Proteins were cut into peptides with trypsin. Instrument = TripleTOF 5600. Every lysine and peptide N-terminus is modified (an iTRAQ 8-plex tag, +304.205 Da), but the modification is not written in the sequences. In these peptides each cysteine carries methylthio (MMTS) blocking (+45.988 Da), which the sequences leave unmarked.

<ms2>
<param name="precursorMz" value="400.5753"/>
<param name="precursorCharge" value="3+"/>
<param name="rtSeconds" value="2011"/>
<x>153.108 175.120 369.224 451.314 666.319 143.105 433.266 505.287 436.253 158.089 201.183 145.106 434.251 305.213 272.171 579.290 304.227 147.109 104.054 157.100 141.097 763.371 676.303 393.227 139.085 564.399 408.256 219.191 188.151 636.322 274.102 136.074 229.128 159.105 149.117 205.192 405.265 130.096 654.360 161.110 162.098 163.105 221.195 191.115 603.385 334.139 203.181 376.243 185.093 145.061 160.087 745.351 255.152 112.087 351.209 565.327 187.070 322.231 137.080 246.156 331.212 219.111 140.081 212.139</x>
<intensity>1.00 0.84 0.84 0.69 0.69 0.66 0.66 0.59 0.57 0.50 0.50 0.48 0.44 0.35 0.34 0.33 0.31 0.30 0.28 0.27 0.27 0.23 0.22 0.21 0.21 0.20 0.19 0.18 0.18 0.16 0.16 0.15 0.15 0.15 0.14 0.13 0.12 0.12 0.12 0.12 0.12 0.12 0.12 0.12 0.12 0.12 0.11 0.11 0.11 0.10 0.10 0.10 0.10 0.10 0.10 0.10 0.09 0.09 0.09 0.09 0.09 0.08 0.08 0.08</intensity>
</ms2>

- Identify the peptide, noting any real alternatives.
  1. QIGIDPPR - 0.99

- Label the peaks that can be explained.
  Imm-R-NH3 at 112.087, y1 at 175.120, y2 at 272.171, whole tag at 305.213, y3 at 369.224, b1 at 433.266, b3 at 603.385, y6 at 654.360

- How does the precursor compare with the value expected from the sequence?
  Error in ppm: +5.3 (calculated m/z 400.5732).

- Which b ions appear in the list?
  b1 and b3.

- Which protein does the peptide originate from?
  26S proteasome regulatory subunit 6B (PSMC4, P43686), residues 193 to 200.

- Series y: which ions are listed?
  y1, y2, y3 and y6.